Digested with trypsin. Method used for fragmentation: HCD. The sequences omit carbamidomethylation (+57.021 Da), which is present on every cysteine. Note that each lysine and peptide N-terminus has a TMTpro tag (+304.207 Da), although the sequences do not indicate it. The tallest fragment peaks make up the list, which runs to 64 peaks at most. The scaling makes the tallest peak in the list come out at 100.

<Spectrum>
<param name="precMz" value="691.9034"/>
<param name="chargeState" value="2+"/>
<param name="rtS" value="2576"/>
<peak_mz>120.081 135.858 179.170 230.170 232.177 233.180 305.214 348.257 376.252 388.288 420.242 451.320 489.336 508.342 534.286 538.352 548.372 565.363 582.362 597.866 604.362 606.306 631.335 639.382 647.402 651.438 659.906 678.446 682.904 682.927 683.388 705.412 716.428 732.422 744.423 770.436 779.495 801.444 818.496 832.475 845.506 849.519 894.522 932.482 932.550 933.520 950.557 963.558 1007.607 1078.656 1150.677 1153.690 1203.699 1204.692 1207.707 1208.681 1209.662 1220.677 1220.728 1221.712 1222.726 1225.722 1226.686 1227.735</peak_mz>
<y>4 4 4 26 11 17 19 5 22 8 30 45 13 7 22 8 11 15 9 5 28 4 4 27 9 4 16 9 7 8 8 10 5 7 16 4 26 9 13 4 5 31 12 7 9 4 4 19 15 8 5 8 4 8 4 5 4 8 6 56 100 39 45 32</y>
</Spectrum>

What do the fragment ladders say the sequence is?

With m/z 691.9034 and charge 2+, the precursor has a neutral mass of 1381.792 Da.

Here is the y series, read from the C-terminus and starting from water plus a proton (19.018):
y1 451.320: +432.302 = K(+304.21)
y2 582.362: +131.042 = M
y3 639.382: +57.020 = G
y5 849.519: +210.137 = a gap that may be L/I + P (this step gives no order)
y6 963.558: +114.039 = N
The gap from the last y ion to the whole peptide (MH+) is 419.24, which corresponds to D with the terminal +304.21

For the b series, read from the N-terminus and start from a proton (1.007):
b1 420.242: +419.235 = D with the terminal +304.21
b2 534.286: +114.044 = N
b3 631.335: +97.049 = P
b4 744.423: +113.088 = L/I
b5 801.444: +57.021 = G
b6 932.482: +131.038 = M
Last b ion to MH+ minus water: 432.31 = K(+304.21)

Peptide match DNPLGMK; calc. mass 1381.788 Da. The ladders do not distinguish L from I.

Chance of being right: 99%
Peaks accounted for: 305.214 whole tag | 420.242 b1 | 451.320 y1 | 534.286 b2 | 582.362 y2 | 631.335 b3 | 639.382 y3 | 682.904 parent-H2O^2 | 683.388 parent-NH3^2 | 716.428 a4 | 744.423 b4 | 801.444 b5 | 849.519 y5 | 932.482 b6 | 963.558 y6